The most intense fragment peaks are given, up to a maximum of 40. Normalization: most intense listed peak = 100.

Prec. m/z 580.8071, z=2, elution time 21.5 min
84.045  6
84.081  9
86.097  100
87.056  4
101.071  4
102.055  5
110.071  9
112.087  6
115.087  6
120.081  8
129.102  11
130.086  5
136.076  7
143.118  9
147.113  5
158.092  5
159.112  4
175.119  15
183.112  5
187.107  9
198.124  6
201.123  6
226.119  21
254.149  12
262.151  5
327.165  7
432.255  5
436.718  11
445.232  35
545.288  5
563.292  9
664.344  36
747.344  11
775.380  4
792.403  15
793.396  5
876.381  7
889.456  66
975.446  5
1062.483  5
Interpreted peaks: 86.10 (imm L/I) | 889.46 (y8) | 664.34 (y6) | 445.23 (y8²⁺) | 226.12 (internal PQ) | 175.12 (y1) | 792.40 (y7) | 254.15 (b3-H2O) | 436.72 (y8-NH3²⁺) | 187.11 (internal VS) | 563.29 (y5) | 327.17 (internal PQT) | 84.05 (imm Q-NH3) | 198.12 (internal PQ-CO) | 112.09 (imm R-NH3) | 201.12 (internal SI) | 183.11 (internal SI-H2O) | 545.29 (y10²⁺) | 262.15 (y2) | 432.26 (y4) | 158.09 (y1-NH3) | 101.07 (imm Q) | 159.11 (internal VS-CO) | 775.38 (y7-NH3)
Best match: ASIPQTMAVSR
How sure: high
Elemental formula: C48H85N15O16S | Theoretical neutral mass: 1159.6019 Da | Matched intensity: 78% | Species: Pseudoramibacter alactolyticus | Neutral mass: 1159.600 Da | Order not shown by the fragments: S2-I3, A8-V9

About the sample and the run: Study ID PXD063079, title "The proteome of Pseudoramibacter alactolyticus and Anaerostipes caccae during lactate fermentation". The study covers Anaerostipes caccae and Pseudoramibacter alactolyticus. Proteomics of the chain-elongating bacteria Pseudoramibacter alactolyticus and Anaerostipes caccae grown on lactate with added acetate. For P. alactolyticus, the effect of leaving out acetate on the soluble proteome was also tested by comparing cultures grown on lactate with and without acetate. Sample details: material: cells; time: mid-exponential phase. The protease here was trypsin. Fragmentation was carried out by HCD, with Q Exactive as the instrument.